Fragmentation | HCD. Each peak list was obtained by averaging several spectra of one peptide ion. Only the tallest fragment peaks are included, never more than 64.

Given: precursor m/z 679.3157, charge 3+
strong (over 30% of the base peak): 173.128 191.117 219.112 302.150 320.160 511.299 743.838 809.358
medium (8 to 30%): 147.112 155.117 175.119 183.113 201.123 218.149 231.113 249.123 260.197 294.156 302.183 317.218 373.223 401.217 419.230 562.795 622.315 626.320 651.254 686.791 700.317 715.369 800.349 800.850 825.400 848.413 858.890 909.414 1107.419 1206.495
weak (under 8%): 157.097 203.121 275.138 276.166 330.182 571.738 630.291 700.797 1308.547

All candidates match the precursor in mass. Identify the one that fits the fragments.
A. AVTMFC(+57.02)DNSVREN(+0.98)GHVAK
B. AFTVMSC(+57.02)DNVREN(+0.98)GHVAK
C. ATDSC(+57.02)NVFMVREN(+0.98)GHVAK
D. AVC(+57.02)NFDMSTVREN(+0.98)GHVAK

Choice B (AFTVMSC(+57.02)DNVREN(+0.98)GHVAK). Matched b and y ions by option: 6 for A, 14 for B, 5 for C and 5 for D.

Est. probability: 95%
Annotation:
147.112,y1
191.117,a2
201.123,y2-17
203.121,int. VM-28
218.149,y2
219.112,b2
231.113,int. VM
249.123,int. FT
294.156,int. GHV
302.150,b3-18
317.218,y3
320.160,b3
401.217,b4-18
419.230,b4
511.299,y5
562.795,y10^2
626.320,y6
700.317,y12^2
743.838,y13^2
800.349,y14-18^2
800.850,y14-17^2
809.358,y14^2
858.890,y15^2
909.414,y16^2